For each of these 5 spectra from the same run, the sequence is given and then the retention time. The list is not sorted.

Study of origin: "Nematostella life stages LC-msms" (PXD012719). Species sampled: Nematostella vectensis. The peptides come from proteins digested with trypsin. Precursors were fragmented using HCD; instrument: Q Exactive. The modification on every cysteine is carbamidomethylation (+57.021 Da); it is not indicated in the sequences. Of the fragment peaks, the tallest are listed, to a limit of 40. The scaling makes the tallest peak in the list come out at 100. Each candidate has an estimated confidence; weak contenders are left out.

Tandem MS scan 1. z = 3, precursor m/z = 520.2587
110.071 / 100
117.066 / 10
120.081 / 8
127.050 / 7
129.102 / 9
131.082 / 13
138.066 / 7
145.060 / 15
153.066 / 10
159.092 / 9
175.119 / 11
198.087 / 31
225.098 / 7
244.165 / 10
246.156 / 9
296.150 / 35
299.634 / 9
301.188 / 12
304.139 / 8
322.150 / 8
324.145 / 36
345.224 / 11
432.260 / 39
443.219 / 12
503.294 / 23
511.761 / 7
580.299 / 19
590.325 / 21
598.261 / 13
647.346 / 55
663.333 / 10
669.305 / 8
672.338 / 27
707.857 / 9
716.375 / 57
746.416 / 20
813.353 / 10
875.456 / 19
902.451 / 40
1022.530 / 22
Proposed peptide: GSAPSHFEVGSASVAR, 99%
Interpreted peaks:
110.071 / 100 (Imm-H)
117.066 / 10 (a2)
120.081 / 8 (Imm-F)
127.050 / 7 (b2-H2O)
129.102 / 9 (unknown)
131.082 / 13 (unknown)
138.066 / 7 (unknown)
145.060 / 15 (b2)
153.066 / 10 (unknown)
159.092 / 9 (unknown)
175.119 / 11 (y1)
198.087 / 31 (b3-H2O)
225.098 / 7 (internal SH)
244.165 / 10 (unknown)
246.156 / 9 (y2)
296.150 / 35 (unknown)
299.634 / 9 (unknown)
301.188 / 12 (unknown)
304.139 / 8 (internal PSH-H2O)
322.150 / 8 (internal PSH)
324.145 / 36 (unknown)
345.224 / 11 (y3)
432.260 / 39 (y4)
443.219 / 12 (unknown)
503.294 / 23 (y5)
511.761 / 7 (y10²⁺)
580.299 / 19 (y11²⁺)
590.325 / 21 (y6)
598.261 / 13 (internal PSHFE)
647.346 / 55 (y7)
663.333 / 10 (y13-H2O²⁺)
669.305 / 8 (unknown)
672.338 / 27 (y13²⁺)
707.857 / 9 (y14²⁺)
716.375 / 57 (unknown)
746.416 / 20 (y8)
813.353 / 10 (b8)
875.456 / 19 (y9)
902.451 / 40 (unknown)
1022.530 / 22 (y10)
RT: 52.2 min

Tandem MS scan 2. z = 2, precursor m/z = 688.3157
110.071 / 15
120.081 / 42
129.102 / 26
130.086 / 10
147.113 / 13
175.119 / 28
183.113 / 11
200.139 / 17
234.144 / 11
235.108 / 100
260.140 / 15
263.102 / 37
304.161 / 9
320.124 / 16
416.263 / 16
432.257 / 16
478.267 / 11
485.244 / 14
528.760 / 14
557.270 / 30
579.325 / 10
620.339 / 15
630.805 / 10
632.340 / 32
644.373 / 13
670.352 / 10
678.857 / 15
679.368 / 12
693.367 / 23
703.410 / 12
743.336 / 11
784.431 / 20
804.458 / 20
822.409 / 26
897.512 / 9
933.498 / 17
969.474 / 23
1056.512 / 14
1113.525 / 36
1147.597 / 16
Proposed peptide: DFGSFENFKER, 99%
Interpreted peaks:
110.071 / 15 (unknown)
120.081 / 42 (Imm-F)
129.102 / 26 (unknown)
130.086 / 10 (unknown)
147.113 / 13 (unknown)
175.119 / 28 (y1)
183.113 / 11 (unknown)
200.139 / 17 (unknown)
234.144 / 11 (unknown)
235.108 / 100 (a2)
260.140 / 15 (unknown)
263.102 / 37 (b2)
304.161 / 9 (y2)
320.124 / 16 (b3)
416.263 / 16 (unknown)
432.257 / 16 (y3)
478.267 / 11 (unknown)
485.244 / 14 (y7²⁺)
528.760 / 14 (y8²⁺)
557.270 / 30 (y9²⁺)
579.325 / 10 (y4)
620.339 / 15 (unknown)
630.805 / 10 (y10²⁺)
632.340 / 32 (unknown)
644.373 / 13 (unknown)
670.352 / 10 (unknown)
678.857 / 15 (unknown)
679.368 / 12 (unknown)
693.367 / 23 (y5)
703.410 / 12 (unknown)
743.336 / 11 (unknown)
784.431 / 20 (unknown)
804.458 / 20 (unknown)
822.409 / 26 (y6)
897.512 / 9 (unknown)
933.498 / 17 (unknown)
969.474 / 23 (y7)
1056.512 / 14 (y8)
1113.525 / 36 (y9)
1147.597 / 16 (unknown)
RT: 76.6 min

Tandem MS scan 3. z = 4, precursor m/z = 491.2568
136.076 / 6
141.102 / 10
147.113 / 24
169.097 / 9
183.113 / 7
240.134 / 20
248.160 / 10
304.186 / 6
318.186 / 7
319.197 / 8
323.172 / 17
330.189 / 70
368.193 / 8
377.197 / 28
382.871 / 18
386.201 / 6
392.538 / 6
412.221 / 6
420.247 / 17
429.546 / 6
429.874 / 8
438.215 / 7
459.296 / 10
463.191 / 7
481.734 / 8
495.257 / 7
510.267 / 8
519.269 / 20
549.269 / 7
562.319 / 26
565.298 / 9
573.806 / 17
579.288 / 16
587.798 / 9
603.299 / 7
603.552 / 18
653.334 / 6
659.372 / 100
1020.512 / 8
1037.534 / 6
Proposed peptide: KQQLHDSLSHEPAATATK, 99%
Interpreted peaks:
136.076 / 6 (unknown)
141.102 / 10 (internal PA-CO)
147.113 / 24 (y1)
169.097 / 9 (internal PA)
183.113 / 7 (unknown)
240.134 / 20 (b2-NH3)
248.160 / 10 (y2)
304.186 / 6 (unknown)
318.186 / 7 (b5²⁺)
319.197 / 8 (y3)
323.172 / 17 (unknown)
330.189 / 70 (y7²⁺)
368.193 / 8 (b3-NH3)
377.197 / 28 (unknown)
382.871 / 18 (unknown)
386.201 / 6 (y8-NH3²⁺)
392.538 / 6 (unknown)
412.221 / 6 (internal PAATA)
420.247 / 17 (y4)
429.546 / 6 (unknown)
429.874 / 8 (unknown)
438.215 / 7 (unknown)
459.296 / 10 (unknown)
463.191 / 7 (unknown)
481.734 / 8 (unknown)
495.257 / 7 (unknown)
510.267 / 8 (b9-H2O²⁺)
519.269 / 20 (b9²⁺)
549.269 / 7 (unknown)
562.319 / 26 (y6)
565.298 / 9 (unknown)
573.806 / 17 (unknown)
579.288 / 16 (b10-NH3²⁺)
587.798 / 9 (b10²⁺)
603.299 / 7 (unknown)
603.552 / 18 (unknown)
653.334 / 6 (unknown)
659.372 / 100 (y7)
1020.512 / 8 (b9-NH3)
1037.534 / 6 (b9)
RT: 45.8 min

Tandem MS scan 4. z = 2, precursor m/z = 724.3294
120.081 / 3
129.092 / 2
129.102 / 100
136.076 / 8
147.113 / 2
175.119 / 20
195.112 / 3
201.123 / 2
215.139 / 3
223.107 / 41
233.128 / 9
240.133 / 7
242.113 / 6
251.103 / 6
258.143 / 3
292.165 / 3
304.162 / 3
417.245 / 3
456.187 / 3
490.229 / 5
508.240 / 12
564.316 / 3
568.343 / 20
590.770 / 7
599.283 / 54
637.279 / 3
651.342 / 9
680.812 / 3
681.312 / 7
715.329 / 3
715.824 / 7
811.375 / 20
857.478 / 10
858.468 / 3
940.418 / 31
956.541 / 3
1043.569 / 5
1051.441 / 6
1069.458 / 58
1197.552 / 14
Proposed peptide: SYKEECSFLER, 99%
Interpreted peaks:
120.081 / 3 (Imm-F)
129.092 / 2 (unknown)
129.102 / 100 (unknown)
136.076 / 8 (Imm-Y)
147.113 / 2 (unknown)
175.119 / 20 (y1)
195.112 / 3 (unknown)
201.123 / 2 (unknown)
215.139 / 3 (unknown)
223.107 / 41 (a2)
233.128 / 9 (unknown)
240.133 / 7 (internal KE-H2O)
242.113 / 6 (unknown)
251.103 / 6 (b2)
258.143 / 3 (internal KE)
292.165 / 3 (internal YK)
304.162 / 3 (y2)
417.245 / 3 (y3)
456.187 / 3 (unknown)
490.229 / 5 (b4-H2O)
508.240 / 12 (b4)
564.316 / 3 (y4)
568.343 / 20 (unknown)
590.770 / 7 (y9-NH3²⁺)
599.283 / 54 (y9²⁺)
637.279 / 3 (b5)
651.342 / 9 (y5)
680.812 / 3 (y10²⁺)
681.312 / 7 (unknown)
715.329 / 3 (precursor-H2O²⁺)
715.824 / 7 (precursor-NH3²⁺)
811.375 / 20 (y6)
857.478 / 10 (unknown)
858.468 / 3 (unknown)
940.418 / 31 (y7)
956.541 / 3 (unknown)
1043.569 / 5 (unknown)
1051.441 / 6 (y8-H2O)
1069.458 / 58 (y8)
1197.552 / 14 (y9)
RT: 55.4 min

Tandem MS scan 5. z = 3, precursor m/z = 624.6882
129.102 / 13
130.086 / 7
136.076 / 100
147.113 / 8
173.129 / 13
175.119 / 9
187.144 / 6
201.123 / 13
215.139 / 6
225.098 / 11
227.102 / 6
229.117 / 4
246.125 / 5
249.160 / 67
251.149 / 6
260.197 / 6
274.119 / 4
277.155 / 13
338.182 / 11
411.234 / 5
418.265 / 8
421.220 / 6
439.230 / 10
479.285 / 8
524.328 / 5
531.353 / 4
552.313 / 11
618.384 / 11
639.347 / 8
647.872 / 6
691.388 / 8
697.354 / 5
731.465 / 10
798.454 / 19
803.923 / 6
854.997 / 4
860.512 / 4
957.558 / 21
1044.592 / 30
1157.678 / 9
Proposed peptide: YLTLSHISPELSLSAIK, 99%
Interpreted peaks:
129.102 / 13 (y1-H2O)
130.086 / 7 (y1-NH3)
136.076 / 100 (Imm-Y)
147.113 / 8 (y1)
173.129 / 13 (unknown)
175.119 / 9 (unknown)
187.144 / 6 (internal LT-CO)
201.123 / 13 (y4-NH3²⁺)
215.139 / 6 (internal LT)
225.098 / 11 (internal SH)
227.102 / 6 (internal PE)
229.117 / 4 (unknown)
246.125 / 5 (unknown)
249.160 / 67 (a2)
251.149 / 6 (internal HI)
260.197 / 6 (y2)
274.119 / 4 (unknown)
277.155 / 13 (b2)
338.182 / 11 (internal LSH)
411.234 / 5 (unknown)
418.265 / 8 (y4)
421.220 / 6 (unknown)
439.230 / 10 (internal TLSH)
479.285 / 8 (y9²⁺)
524.328 / 5 (unknown)
531.353 / 4 (y5)
552.313 / 11 (unknown)
618.384 / 11 (y6)
639.347 / 8 (unknown)
647.872 / 6 (y12²⁺)
691.388 / 8 (y13²⁺)
697.354 / 5 (unknown)
731.465 / 10 (y7)
798.454 / 19 (y15²⁺)
803.923 / 6 (unknown)
854.997 / 4 (y16²⁺)
860.512 / 4 (y8)
957.558 / 21 (y9)
1044.592 / 30 (y10)
1157.678 / 9 (y11)
RT: 102.0 min